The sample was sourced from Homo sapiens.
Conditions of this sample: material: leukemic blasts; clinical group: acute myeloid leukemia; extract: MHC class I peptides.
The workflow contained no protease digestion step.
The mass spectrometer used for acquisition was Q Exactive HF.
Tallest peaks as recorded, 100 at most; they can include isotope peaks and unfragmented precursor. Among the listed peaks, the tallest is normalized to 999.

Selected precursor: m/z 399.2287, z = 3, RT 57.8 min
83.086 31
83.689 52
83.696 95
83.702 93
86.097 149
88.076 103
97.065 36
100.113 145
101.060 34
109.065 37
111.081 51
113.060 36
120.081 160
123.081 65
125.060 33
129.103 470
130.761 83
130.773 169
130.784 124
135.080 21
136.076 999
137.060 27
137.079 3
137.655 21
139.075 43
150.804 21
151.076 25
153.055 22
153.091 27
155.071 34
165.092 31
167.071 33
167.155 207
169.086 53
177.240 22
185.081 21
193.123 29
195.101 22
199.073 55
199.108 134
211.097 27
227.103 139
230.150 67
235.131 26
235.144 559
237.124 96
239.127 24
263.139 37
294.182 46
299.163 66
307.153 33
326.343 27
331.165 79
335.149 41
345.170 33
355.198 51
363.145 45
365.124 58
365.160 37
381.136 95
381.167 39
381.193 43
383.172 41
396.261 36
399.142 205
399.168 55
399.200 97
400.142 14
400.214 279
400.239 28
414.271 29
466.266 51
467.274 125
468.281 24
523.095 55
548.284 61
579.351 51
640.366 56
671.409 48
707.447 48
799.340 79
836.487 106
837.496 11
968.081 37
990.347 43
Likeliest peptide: VYPEKLATKF (99%)
Modified residues: none | Calculated mass: 1194.6649 Da | Share of listed intensity explained: 35% | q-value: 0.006 | From protein: Proteasome adapter and scaffold protein ECM29 (ECPAS, Q5VYK3) | Species: Homo sapiens | Order taken from the database: V1-Y2, A7-T8, K9-F10
Peak annotations:
86.097,imm(L/I)
120.081,imm(F)
136.076,imm(Y)
137.079,imm(Y) iso1
235.144,a2+
263.139,b2+
294.182,y2+
355.198,int(PEK)
414.271,int(KLAT)
466.266,y4+
467.274,y8++
468.281,int(PEKL)
579.351,y5+
640.366,int(PEKLAT)
707.447,y6+
836.487,y7+
837.496,y7+ iso1